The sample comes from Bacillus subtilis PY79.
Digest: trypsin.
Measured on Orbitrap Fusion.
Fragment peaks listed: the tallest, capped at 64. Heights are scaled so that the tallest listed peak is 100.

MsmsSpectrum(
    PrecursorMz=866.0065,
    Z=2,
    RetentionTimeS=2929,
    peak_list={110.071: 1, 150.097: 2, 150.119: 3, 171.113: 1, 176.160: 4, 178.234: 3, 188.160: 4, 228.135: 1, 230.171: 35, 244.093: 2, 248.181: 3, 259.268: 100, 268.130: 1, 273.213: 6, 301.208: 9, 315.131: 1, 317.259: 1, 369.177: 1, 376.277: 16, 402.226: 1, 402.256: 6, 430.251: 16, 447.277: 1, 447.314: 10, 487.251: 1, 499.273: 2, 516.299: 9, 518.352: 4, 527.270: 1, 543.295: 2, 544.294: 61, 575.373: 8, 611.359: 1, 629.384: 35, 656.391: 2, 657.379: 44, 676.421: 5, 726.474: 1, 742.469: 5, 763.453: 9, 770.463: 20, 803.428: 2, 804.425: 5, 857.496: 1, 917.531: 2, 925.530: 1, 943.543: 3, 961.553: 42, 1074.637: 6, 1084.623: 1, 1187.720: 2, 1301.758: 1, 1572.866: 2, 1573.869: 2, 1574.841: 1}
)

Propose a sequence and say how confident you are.
(tmt)-AGADLIITYHAK(tmt) 90%

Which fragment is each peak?
ion	m/z
y1+ +K(tmt)	376.277
y2+ +A	447.314
b1+ +(tmt)-A	301.208
b4+ +GAD	544.294
b5+ +L	657.379
b6+ +I	770.463
a1+	273.213
a4+	516.299
a5+	629.384
a6+	742.469
precursor-NH3++	857.496
GAD internal	244.093
imm(H)	110.071
tag ion	230.171

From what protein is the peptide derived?
Delta-aminolevulinic acid dehydratase (hemB, P30950), residues 305 to 316.

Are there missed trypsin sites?
No.

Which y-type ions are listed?
y1 and y2.

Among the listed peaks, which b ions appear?
b1, b4, b5 and b6.